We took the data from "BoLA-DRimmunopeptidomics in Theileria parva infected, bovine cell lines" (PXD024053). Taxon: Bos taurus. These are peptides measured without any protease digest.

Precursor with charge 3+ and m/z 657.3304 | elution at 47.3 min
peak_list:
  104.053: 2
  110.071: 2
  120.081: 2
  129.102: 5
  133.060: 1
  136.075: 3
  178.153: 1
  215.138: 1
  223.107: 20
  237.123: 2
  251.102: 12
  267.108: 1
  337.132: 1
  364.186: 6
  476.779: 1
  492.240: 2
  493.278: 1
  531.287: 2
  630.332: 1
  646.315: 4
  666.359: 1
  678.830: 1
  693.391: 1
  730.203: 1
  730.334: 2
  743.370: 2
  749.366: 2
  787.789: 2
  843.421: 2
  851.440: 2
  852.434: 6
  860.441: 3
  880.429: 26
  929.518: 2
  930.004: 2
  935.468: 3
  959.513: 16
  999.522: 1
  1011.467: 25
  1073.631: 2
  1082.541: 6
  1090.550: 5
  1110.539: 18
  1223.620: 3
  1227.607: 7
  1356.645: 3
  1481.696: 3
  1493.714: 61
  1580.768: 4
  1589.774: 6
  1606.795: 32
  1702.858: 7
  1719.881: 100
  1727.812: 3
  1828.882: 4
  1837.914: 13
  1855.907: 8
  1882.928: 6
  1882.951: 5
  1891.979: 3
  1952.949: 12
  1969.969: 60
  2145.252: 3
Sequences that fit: {"SYLIHEHMVITDRIEN": 0.99}
Calculated monoisotopic mass: 1968.9727 Da
Mass error: -1.7 ppm
Intensity explained: 85%
Bonds covered: 13 of 15
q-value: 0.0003
Protein match: Integral membrane protein 2B (ITM2B, Q3T0P7)
Protein's organism: Bos taurus
Annotated peaks:
104.053	Imm-M
110.071	Imm-H
133.060	y1+
136.075	Imm-Y
215.138	int(IT)
223.107	a2+
251.102	b2+
267.108	int(HE)
364.186	b3+
493.278	int(LIHE)
531.287	y4+
646.315	y5+
678.830	y11++
730.334	y6-NH3+
743.370	b6+
843.421	y7-NH3+
851.440	y14-H2O++
852.434	a7+
860.441	y7+
880.429	b7+
959.513	y8+
1011.467	b8+
1082.541	a9+
1090.550	y9+
1110.539	b9+
1223.620	b10+
1227.607	y10+
1356.645	y11+
1493.714	y12+
1589.774	y13-NH3+
1606.795	y13+
1702.858	y14-NH3+
1719.881	y14+
1837.914	b15+
1882.951	y15+
1969.969	precursor+